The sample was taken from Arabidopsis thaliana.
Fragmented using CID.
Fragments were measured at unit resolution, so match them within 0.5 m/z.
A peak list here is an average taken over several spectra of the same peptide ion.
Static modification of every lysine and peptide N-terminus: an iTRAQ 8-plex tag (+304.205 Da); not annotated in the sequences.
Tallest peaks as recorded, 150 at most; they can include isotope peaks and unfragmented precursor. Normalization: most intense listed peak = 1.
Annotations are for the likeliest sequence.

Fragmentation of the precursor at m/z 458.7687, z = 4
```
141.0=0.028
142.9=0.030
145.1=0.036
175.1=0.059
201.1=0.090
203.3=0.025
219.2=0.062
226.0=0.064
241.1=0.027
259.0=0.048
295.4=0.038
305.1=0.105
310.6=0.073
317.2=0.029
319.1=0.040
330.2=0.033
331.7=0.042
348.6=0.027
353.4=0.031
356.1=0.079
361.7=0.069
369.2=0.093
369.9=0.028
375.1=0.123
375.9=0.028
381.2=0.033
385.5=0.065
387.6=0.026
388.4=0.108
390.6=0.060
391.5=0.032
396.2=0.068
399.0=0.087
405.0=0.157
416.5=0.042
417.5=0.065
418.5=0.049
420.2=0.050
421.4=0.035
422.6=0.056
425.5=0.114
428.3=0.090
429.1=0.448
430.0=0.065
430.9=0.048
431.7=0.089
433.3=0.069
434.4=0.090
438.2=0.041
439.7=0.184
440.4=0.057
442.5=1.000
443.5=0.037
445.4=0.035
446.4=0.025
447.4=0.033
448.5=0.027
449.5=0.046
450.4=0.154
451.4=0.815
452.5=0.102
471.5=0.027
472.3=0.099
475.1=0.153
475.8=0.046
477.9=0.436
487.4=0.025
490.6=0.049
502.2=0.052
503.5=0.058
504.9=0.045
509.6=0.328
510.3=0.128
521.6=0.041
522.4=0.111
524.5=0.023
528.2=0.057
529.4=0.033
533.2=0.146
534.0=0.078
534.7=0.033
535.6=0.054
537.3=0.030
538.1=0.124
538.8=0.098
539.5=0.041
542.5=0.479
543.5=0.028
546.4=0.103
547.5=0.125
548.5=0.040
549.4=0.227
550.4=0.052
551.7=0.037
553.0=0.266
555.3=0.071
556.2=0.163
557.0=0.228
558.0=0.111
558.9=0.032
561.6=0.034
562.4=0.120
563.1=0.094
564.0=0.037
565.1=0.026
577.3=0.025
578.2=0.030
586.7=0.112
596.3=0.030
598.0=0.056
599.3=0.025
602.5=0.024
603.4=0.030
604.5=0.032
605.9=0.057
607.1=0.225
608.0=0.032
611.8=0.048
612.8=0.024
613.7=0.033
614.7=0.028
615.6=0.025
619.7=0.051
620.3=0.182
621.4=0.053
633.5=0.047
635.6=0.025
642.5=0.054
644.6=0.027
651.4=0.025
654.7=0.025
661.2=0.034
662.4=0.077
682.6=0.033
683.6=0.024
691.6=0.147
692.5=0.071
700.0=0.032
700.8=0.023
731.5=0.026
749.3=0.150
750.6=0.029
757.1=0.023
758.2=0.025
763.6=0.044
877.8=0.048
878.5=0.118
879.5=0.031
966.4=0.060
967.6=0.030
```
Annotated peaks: y2^2+ at 442.5, y1 at 451.4, y4^2+ at 542.5, y6^3+ at 429.1, y3^2+ at 477.9, b2 at 549.4, y5^2+ at 607.1, b5^2+ at 439.7, b3 at 620.3, y5^3+ at 405.0, b4 at 749.3, b7^2+ at 691.6, b4^2+ at 375.1, b5 at 878.5, y1 M+1 at 452.5, b3 M+1 at 621.4, b2 M+1 at 550.4, b1 at 420.2, b5 M+1 at 879.5
ID: DEAEEAKK
Confidence: 99%
Theoretical neutral mass: 1831.0455 Da; Intensity explained: 39%; Backbone bonds with an ion: 7 of 7